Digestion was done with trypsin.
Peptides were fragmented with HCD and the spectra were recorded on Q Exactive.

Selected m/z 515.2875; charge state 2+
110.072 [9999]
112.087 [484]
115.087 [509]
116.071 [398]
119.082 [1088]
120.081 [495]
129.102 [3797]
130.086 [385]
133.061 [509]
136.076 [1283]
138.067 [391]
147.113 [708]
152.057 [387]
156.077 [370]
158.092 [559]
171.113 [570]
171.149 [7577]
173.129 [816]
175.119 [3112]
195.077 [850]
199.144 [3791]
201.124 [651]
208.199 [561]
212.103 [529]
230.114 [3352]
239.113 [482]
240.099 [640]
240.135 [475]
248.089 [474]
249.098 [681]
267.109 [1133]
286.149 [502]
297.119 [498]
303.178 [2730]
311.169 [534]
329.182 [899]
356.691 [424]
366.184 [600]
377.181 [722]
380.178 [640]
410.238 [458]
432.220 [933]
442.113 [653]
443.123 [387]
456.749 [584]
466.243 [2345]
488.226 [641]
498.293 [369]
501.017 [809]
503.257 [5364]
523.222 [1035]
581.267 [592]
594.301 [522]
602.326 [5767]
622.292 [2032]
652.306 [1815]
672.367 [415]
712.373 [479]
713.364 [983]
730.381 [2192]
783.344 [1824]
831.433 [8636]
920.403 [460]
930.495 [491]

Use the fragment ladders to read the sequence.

Precursor record: m/z 515.2875 | charge 2+ | neutral mass 1028.560 Da.

Series: y; read from: C-terminus; start: water plus a proton (19.018):
y1 175.119: +156.101 = R
y2 303.178: +128.059 = Q
y3 432.220: +129.042 = E
y4 503.257: +71.037 = A
y5 602.326: +99.069 = V
y6 730.381: +128.055 = Q
y7 831.433: +101.052 = T
y8 930.495: +99.062 = V
Beyond the last y ion, up to the whole peptide (MH+): 99.07 = V

Matched peptide: VVTQVAEQR. Calculated mass: 1028.561 Da.

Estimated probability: 99%
Peaks accounted for:
831.433 y(7)
171.149 a(2)
602.326 y(5)
503.257 y(4)
199.144 b(2)
230.114 internal TQ
175.119 y(1)
303.178 y(2)
730.381 y(6)
713.364 y(6)-17
432.220 y(3)
329.182 internal VTQ
173.129 internal VT-28
201.124 internal VT
456.749 y(8)-18^2+
171.113 internal VA
158.092 y(1)-17
311.169 internal VTQ-18
212.103 internal TQ-18
286.149 y(2)-17
930.495 y(8)
112.087 immonium R-17
712.373 y(6)-18
410.238 b(4)-18
356.691 y(6)-18^2+